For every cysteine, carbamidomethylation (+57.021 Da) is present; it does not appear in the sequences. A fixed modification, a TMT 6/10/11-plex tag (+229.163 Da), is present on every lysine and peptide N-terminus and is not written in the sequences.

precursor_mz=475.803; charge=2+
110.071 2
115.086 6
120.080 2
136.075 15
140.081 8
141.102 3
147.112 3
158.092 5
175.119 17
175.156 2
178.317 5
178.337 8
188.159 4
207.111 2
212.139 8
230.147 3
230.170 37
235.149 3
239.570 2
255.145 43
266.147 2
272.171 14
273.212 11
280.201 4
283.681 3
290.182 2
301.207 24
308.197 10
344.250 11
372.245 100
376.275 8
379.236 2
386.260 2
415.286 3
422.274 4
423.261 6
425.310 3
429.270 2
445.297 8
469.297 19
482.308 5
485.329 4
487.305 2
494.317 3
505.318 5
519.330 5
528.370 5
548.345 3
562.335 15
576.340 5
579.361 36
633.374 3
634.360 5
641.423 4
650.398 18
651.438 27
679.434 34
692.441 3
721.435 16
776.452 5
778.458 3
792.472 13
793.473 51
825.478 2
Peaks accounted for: 175.12 = y1 | 272.17 = y2 | 482.31 = y4 | 579.36 = y5 | 290.18 = y5++ | 650.40 = y6 | 301.21 = b1 | 372.25 = b2 | 469.30 = b3 | 679.43 = b5 | 158.09 = y1-NH3 | 255.15 = y2-NH3 | 562.34 = y5-NH3 | 633.37 = y6-NH3 | 273.21 = a1 | 344.25 = a2 | 651.44 = a5 | 308.20 = int(PPL) | 379.24 = int(APPL) | 230.17 = intact tag
Peptide matches:
#1 AAPPLPR, probability 95%
Modified residues: only the fixed ones | Matched intensity: 63% | Cleavages seen: 5 of 6

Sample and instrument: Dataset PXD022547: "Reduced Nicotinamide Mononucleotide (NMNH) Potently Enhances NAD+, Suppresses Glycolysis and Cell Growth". The analysed material came from Homo sapiens. Experimental condition: material: cultured cells. The protease here was trypsin. MS2 spectra: HCD, acquired on Orbitrap Fusion Lumos.